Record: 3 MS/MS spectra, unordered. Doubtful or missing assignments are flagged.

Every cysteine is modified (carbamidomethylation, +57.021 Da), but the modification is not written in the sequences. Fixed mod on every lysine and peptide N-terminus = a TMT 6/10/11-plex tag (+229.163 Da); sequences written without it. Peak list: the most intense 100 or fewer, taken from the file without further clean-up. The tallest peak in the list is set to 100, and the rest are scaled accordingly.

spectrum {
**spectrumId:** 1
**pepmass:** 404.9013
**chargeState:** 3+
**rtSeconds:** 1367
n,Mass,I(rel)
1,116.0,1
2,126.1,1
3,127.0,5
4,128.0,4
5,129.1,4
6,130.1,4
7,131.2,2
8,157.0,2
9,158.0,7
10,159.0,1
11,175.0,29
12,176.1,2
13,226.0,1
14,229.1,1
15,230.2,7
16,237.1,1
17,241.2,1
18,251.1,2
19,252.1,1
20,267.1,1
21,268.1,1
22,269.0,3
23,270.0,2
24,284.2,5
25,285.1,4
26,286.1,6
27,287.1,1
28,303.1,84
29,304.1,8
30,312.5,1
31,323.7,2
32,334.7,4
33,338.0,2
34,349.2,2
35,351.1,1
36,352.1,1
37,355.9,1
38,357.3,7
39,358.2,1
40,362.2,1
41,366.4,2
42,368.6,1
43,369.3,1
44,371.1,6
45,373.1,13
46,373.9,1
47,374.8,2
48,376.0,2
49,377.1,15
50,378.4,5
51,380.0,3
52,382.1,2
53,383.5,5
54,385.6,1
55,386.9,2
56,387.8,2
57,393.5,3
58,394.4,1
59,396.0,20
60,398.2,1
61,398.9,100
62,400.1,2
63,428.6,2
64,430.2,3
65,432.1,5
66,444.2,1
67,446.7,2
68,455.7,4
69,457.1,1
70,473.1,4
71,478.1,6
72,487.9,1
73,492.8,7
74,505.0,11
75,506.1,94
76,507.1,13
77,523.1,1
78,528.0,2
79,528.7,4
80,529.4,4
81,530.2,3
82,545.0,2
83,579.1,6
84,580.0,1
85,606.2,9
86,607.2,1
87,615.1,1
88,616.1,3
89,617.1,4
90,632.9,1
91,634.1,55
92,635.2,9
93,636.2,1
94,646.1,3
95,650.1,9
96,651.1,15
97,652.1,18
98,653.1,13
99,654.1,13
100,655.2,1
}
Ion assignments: none made
Proposed sequence: not identified

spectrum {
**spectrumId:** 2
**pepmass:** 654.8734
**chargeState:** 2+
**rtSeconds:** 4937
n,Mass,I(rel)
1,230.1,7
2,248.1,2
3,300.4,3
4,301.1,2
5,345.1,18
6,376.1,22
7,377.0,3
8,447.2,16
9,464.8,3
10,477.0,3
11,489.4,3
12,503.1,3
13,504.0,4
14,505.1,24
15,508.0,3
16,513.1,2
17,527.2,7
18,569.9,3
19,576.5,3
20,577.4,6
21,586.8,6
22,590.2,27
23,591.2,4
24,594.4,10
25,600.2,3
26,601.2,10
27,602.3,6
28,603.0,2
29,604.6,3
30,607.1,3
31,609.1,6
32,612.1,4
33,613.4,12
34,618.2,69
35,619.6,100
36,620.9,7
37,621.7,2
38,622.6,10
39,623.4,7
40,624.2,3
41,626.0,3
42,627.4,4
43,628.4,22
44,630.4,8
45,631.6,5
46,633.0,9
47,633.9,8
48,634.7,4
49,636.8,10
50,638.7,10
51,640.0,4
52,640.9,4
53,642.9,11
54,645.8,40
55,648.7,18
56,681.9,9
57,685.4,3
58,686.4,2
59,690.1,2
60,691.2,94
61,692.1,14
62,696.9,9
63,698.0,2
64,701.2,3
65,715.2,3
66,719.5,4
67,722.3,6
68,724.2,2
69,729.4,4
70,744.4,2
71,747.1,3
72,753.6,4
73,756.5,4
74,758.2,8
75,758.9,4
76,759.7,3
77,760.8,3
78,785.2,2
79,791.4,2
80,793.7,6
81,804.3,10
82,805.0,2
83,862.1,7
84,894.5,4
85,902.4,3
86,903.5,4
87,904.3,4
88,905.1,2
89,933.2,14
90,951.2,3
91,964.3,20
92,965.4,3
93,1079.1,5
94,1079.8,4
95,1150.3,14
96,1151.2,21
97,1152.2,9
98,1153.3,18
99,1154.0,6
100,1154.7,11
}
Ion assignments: 345.1 -> b_1 | 376.1 -> y_1 | 377.0 -> y_1 M+1 | 447.2 -> y_2 | 505.1 -> b_2 | 590.2 -> a_3 | 594.4 -> y_3 | 600.2 -> b_3-H2O | 618.2 -> b_3 | 645.8 -> precursor-H2O^2 | 691.2 -> y_4 | 692.1 -> y_4 M+1 | 715.2 -> b_4 | 804.3 -> y_5
Proposed sequence: DCLPFAK
Certainty: leaning

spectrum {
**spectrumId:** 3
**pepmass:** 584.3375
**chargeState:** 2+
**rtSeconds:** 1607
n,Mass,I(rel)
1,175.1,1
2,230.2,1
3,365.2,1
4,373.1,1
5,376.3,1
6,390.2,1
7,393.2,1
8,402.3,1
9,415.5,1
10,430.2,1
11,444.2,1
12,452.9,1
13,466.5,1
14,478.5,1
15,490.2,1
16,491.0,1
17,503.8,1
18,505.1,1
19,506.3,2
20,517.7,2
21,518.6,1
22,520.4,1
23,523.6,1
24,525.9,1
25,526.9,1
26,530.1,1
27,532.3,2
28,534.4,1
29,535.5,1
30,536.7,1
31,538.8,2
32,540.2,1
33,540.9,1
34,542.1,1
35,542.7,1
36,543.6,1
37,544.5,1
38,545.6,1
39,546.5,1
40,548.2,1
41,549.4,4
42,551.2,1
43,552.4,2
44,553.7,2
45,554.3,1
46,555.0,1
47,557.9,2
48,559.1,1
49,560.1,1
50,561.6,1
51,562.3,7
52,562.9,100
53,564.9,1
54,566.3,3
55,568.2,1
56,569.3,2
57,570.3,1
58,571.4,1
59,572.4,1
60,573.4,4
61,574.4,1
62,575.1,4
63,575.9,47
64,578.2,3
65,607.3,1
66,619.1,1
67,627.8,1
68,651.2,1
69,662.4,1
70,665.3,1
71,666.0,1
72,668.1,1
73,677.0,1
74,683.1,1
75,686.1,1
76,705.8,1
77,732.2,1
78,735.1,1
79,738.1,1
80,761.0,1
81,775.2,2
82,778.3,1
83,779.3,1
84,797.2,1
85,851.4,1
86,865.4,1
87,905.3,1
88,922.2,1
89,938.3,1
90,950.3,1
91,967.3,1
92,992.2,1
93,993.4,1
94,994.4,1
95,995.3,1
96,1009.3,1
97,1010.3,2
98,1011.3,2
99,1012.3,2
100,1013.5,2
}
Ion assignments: none made
Proposed sequence: none found

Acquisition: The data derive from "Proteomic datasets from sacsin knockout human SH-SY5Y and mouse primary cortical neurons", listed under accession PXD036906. Taxonomy: Mus musculus. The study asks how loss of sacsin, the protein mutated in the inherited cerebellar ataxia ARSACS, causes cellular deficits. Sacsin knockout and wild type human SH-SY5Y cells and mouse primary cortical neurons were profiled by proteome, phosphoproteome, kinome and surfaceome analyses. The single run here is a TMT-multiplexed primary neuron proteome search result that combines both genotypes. Protease for the digest: trypsin. Fragmentation used: CID. Fragment masses are of low resolution, good to about 0.5 m/z.